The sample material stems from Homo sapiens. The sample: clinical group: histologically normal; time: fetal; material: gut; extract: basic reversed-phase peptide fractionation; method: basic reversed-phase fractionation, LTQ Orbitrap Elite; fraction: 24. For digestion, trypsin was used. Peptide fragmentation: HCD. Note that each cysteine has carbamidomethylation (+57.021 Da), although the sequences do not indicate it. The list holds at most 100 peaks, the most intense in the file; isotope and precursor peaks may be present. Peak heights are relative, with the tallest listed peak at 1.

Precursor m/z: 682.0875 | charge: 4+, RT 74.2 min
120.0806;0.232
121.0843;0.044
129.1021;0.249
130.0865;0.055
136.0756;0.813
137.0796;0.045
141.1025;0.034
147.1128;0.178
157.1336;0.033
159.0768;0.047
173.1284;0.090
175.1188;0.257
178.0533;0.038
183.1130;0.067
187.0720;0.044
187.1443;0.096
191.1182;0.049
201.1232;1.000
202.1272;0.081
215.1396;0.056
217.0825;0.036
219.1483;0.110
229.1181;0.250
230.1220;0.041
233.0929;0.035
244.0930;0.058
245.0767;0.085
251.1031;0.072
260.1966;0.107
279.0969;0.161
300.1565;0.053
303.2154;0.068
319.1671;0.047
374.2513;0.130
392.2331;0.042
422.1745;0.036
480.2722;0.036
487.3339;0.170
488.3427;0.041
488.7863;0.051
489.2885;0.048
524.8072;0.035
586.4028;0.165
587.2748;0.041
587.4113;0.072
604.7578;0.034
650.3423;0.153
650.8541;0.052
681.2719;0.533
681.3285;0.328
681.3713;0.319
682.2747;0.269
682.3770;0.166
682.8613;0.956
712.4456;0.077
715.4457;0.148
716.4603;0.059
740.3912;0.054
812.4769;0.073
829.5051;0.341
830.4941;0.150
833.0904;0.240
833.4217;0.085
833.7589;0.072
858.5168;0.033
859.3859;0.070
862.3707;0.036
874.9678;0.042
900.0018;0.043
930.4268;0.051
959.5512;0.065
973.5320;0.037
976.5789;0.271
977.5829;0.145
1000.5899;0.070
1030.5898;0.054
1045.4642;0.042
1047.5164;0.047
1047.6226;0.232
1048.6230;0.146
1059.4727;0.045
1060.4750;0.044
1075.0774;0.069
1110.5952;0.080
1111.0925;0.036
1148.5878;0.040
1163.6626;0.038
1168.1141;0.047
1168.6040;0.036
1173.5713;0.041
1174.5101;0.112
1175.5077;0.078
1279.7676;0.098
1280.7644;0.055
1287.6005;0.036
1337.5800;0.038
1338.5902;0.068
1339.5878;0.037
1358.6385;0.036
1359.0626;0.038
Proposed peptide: DLYDAGEGRWGTDELAFNEVLAKR
Reliability: almost certain, 99%
PTMs: none | Theoretical neutral mass: 2724.3144 Da | Precursor error: +2.4 ppm | Intensity explained: 46% | Organism: Homo sapiens | Stretches of unproven order: D1-L2, Y3-D4, A5-R9, W10-A16
Fragment matches:
ion	m/z
immonium F	120.0806
immonium F isotope	121.0843
immonium Y	136.0756
immonium Y isotope	137.0796
internal GT	159.0768
y(1)	175.1188
internal DA	187.0720
a(2)	201.1232
a(2) isotope	202.1272
internal TD	217.0825
b(2)	229.1181
b(2) isotope	230.1220
internal NE	244.0930
internal DE	245.0767
internal YD-CO	251.1031
internal YD	279.0969
y(2)	303.2154
y(3)	374.2513
y(8)-NH3^2+	480.2722
y(4)	487.3339
y(8)^2+	488.7863
y(8)^2+ isotope	489.2885
y(5)	586.4028
y(5) isotope	587.4113
y(6)	715.4457
y(20)^3+	740.3912
y(7)-NH3	812.4769
y(7)	829.5051
y(22)^3+	833.0904
y(22)^3+ isotope	833.4217
y(22)^3+ 2nd isotope	833.7589
y(15)^2+	874.9678
y(8)-NH3	959.5512
y(8)	976.5789
y(8) isotope	977.5829
y(9)-NH3	1030.5898